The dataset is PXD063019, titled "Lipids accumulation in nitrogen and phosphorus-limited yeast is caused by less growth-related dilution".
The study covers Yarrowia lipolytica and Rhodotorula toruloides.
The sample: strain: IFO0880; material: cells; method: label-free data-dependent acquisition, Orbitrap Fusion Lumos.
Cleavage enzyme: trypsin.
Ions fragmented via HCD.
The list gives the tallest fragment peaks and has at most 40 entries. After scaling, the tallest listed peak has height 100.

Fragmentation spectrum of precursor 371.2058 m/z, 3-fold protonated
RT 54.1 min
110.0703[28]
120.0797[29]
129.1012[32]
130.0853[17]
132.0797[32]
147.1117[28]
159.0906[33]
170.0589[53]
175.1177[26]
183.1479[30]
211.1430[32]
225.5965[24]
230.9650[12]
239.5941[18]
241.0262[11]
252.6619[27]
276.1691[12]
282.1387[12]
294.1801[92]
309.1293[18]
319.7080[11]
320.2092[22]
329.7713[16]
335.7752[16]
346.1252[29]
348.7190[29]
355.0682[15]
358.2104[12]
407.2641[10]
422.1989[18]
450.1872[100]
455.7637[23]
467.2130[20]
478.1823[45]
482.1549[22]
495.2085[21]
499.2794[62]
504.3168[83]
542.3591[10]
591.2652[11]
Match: WGNHIPIFK (firm)
Modified residues: none; Chemical formula: C55H78N14O11; Precursor mass error: -1.7 ppm; Bonds covered: 5 of 8; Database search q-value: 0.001; Termini: one end was not made by the enzyme; Stretches of unproven order: W1-H4
Fragment assignments:
- 147.1117: y1
- 294.1801: y2
- 407.2641: y3
- 504.3168: y4
- 252.6619: y4(2+)
- 495.2085: b4
- 129.1012: y1-H2O
- 130.0853: y1-NH3
- 276.1691: y2-H2O
- 478.1823: b4-NH3
- 239.5941: b4-NH3(2+)
- 591.2652: b5-NH3
- 467.2130: a4
- 309.1293: internal GNH
- 358.2104: internal PIF
- 110.0703: H immonium
- 120.0797: F immonium
- 159.0906: W immonium